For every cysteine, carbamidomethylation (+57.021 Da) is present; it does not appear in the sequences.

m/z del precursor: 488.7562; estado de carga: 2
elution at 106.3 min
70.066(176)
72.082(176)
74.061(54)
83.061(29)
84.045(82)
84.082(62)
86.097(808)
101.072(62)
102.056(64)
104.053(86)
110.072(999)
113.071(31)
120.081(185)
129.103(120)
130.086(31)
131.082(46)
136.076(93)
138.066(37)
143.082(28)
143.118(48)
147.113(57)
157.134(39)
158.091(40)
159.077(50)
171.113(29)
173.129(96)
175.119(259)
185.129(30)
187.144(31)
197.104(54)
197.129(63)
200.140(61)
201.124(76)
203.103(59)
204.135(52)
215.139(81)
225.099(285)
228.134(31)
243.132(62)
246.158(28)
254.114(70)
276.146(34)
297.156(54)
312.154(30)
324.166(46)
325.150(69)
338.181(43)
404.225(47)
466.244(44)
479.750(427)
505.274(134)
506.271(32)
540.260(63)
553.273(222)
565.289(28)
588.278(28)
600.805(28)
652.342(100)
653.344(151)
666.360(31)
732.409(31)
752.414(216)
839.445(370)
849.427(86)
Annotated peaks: 175.119 (y1 +R), 540.260 (y4 +SFM), 653.344 (y5 +I), 752.414 (y6 +V), 839.445 (y7 +S), 225.099 (b2 +HS), 324.166 (b3 +V), 158.091 (y1-NH3), 506.271 (b5-H2O), 197.104 (a2), 479.750 (p-H2O++), 173.129 (internal-IS-CO), 201.124 (internal-IS), 72.082 (immonium V), 86.097 (immonium L/I), 104.053 (immonium M), 110.072 (immonium H), 120.081 (immonium F)
Top hit: HSVISFMR (confidence 99%)
Mods: none | Elemental formula: C43H69N13O11S | Calculated mass: 975.4960 Da | Mass error: +1.9 ppm | Cleavages seen: 5 of 7 | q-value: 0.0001 | Precursor neutral mass: 975.498 Da | Residues whose order the peaks leave open: S5-M7

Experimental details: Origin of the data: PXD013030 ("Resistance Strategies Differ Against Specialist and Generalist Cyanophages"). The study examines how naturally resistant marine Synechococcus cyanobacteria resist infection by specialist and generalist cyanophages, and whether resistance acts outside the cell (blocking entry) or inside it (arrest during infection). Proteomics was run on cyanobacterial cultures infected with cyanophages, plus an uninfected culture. Sample conditions: organism: Synechococcus; treatment: cyanophage infection. The enzyme used for digestion was trypsin. Measured on Q Exactive (HCD).